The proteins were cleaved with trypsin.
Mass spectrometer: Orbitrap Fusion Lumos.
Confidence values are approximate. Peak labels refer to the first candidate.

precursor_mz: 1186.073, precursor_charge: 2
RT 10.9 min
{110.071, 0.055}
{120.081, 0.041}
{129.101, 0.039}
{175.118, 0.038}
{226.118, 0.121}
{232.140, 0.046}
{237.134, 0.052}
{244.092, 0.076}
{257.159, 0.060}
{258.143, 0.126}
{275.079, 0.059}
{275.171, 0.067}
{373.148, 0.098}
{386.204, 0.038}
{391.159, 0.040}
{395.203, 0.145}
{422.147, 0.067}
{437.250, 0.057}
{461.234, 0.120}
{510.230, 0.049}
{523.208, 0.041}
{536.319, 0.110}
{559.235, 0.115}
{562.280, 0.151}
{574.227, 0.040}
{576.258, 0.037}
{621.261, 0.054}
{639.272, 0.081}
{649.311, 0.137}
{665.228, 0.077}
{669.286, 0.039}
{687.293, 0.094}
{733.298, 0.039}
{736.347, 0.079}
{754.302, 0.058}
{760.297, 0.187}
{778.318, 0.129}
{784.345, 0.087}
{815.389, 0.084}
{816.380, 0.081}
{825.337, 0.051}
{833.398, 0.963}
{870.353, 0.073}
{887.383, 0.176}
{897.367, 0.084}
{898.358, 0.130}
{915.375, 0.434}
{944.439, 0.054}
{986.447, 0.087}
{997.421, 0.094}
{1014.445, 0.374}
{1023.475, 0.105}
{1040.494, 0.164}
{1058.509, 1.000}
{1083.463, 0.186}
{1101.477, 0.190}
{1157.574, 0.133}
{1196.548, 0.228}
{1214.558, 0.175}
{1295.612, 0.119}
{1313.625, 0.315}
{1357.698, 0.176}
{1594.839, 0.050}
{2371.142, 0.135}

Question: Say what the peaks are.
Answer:
m/z 110.071: immonium H
m/z 120.081: immonium F
m/z 129.101: y1-H2O
m/z 226.118: int(PQ)
m/z 237.134: int(HV)
m/z 244.092: b2
m/z 257.159: y2-H2O
m/z 258.143: y2-NH3
m/z 275.079: int(C(cam)N)
m/z 275.171: y2
m/z 373.148: b3-H2O
m/z 386.204: y3-H2O
m/z 391.159: b3
m/z 422.147: int(NFC(cam))
m/z 437.250: int(IHVS)
m/z 461.234: y4
m/z 559.235: int(PSSTGE)
m/z 562.280: y5
m/z 649.311: y6
m/z 665.228: b5
m/z 736.347: y7
m/z 778.318: b6
m/z 815.389: y8-H2O
m/z 833.398: y8
m/z 887.383: a7
m/z 897.367: b7-H2O
m/z 915.375: b7
m/z 986.447: a8
m/z 997.421: b8-NH3
m/z 1014.445: b8
m/z 1040.494: y10-H2O
m/z 1058.509: y10
m/z 1083.463: b9-H2O
m/z 1101.477: b9
m/z 1157.574: y11
m/z 1196.548: b10-H2O
m/z 1214.558: b10
m/z 1295.612: b11-H2O
m/z 1313.625: b11
m/z 1357.698: y13
m/z 2371.142: parent

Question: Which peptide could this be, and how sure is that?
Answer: ENFC(cam)NIHVSLVPQPSSTGEQK
Probability correct: 99%

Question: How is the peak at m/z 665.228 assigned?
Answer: Peak m/z 665.228 -> b5: the first 5 residues (ENFCN), charge 1+.

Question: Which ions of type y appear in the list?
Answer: y2, y4, y5, y6, y7, y8, y10, y11 and y13.

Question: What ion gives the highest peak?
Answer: m/z 1058.509 is identified as y10, representing the last 10 residues (PQPSSTGEQK), charge 1+.